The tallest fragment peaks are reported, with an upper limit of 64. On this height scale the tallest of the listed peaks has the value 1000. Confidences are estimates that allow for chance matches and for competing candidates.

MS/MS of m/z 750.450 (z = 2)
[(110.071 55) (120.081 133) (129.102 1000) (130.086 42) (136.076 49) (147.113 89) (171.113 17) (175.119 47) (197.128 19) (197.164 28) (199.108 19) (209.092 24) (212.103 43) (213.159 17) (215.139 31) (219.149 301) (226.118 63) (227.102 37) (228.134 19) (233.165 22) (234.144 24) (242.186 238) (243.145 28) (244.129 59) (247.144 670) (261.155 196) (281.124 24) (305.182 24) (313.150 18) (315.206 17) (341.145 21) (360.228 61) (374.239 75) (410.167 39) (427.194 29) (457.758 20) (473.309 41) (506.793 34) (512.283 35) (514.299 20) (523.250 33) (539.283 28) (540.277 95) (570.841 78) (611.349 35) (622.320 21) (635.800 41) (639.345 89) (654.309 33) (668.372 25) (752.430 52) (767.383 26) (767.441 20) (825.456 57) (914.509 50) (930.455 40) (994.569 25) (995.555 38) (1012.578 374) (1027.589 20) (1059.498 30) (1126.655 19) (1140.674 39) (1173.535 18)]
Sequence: VFIKPGTGNIVINK (99%)
Monoisotopic mass: 1498.8871 Da
Intensity explained: 76%
Cleavages seen: 8 of 13
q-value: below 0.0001
Protein: Small ribosomal subunit protein uS9 (rpsI, B6ELJ4)
Location: 19-32
Protein's organism: Aliivibrio salmonicida
Observed mass: 1498.885 Da
Peaks accounted for: 120.08 is imm F; 129.10 is y1-H2O; 130.09 is y1-NH3; 147.11 is y1; 213.16 is int. IV; 219.15 is a2; 228.13 is int. NI; 242.19 is int. IK; 243.15 is y2-H2O; 244.13 is y2-NH3; 247.14 is b2; 261.16 is y2; 313.15 is int. PGTG; 360.23 is b3; 374.24 is y3; 427.19 is int. PGTGN; 457.76 is b9++; 473.31 is y4; 506.79 is y10++; 514.30 is b10++; 540.28 is int. PGTGNI; 570.84 is y11++; 914.51 is b9; 994.57 is y10-H2O; 995.56 is y10-NH3; 1012.58 is y10; 1027.59 is b10; 1126.66 is b11; 1140.67 is y11
Likely interfering peptide: SGSPNEYIDYAASK [z=2] - 234.14 is y2; 305.18 is y3; 539.28 is y5; 654.31 is y6; 930.46 is y8; 1059.50 is y9; 1173.54 is y10

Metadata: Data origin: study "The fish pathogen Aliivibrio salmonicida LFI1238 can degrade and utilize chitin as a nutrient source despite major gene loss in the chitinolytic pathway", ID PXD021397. organism=Aliivibrio salmonicida LFI1238. Sample conditions: strain: LFI1238; medium: minimal medium with 1% beta-chitin as sole carbon source; time: mid-exponential phase. Proteins were cut into peptides with trypsin. The instrument in this experiment was Q Exactive; ions were fragmented by HCD.